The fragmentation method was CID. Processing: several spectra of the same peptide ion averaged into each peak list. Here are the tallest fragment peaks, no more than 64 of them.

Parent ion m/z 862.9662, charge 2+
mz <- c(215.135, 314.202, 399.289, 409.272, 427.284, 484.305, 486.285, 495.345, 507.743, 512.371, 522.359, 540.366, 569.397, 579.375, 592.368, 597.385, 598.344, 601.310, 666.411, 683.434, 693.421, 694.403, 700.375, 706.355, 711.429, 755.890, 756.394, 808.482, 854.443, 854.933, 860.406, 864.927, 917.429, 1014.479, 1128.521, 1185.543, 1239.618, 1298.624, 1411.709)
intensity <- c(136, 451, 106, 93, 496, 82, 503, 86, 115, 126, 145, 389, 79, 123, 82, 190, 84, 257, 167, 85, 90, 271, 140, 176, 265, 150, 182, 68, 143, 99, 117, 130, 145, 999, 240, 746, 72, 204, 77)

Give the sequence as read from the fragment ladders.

The precursor m/z of 862.9662 at charge 2+ translates to a neutral mass of 1723.918 Da.

y ladder (C-terminus first), start = water + proton (19.018):
y 486.285: +467.267 = an open gap
y 601.310: +115.025 = D
y 700.375: +99.065 = V
y 860.406: +160.031 = a gap, perhaps C + G
y 917.429: +57.023 = G
y 1014.479: +97.050 = P
y 1128.521: +114.042 = N
y 1185.543: +57.022 = G
y 1298.624: +113.081 = L/I
y 1411.709: +113.085 = L/I
Last y -> MH+ (whole peptide): 313.22 = an open gap

For the b series, read from the N-terminus and start from a proton (1.007):
b2 215.135: +214.128 = a gap, perhaps L/I + T
b3 314.202: +99.067 = V
b4 427.284: +113.082 = L/I
b5 540.366: +113.082 = L/I
b6 597.385: +57.019 = G
b7 711.429: +114.044 = N
b8 808.482: +97.053 = P
b 1239.618: +431.136 = an open gap
Whole peptide (MH+, less water) minus the last b ion: 467.30 = an open gap

Reading, N- to C-terminus: <gap 214.128>VLLGNPG<gap 160.031>VD<gap 467.267> (unresolved stretches are given as masses). L stands for leucine or isoleucine, which have the same mass.

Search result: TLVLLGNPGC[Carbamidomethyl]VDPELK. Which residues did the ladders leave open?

214.128: TL, 214.132 by calculation
160.031: C[Carbamidomethyl], 160.031 by calculation
467.267: PELK, 467.274 by calculation
Whole peptide: calculated 1723.918 Da, measured 1723.918.

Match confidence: secure
Fragment ions:
  1014.479 y9
  1185.543 y11
  486.285 y4
  427.284 b4
  314.202 b3
  540.366 b5
  694.403 b7-NH3
  711.429 b7
  601.310 y5
  1128.521 y10
  1298.624 y12
  597.385 b6
  756.394 y14^2 isotope
  706.355 y13^2
  755.890 y14^2
  917.429 y8
  522.359 b5-H2O
  854.443 prec-NH3^2
  700.375 y6
  215.135 b2
  512.371 a5
  579.375 b6-H2O
  860.406 y7
  507.743 y9^2
  399.289 a4
  854.933 prec-NH3^2 isotope
  409.272 b4-H2O
  693.421 b7-H2O
  683.434 a7
  569.397 a6
  1411.709 y13
  1239.618 b12
  808.482 b8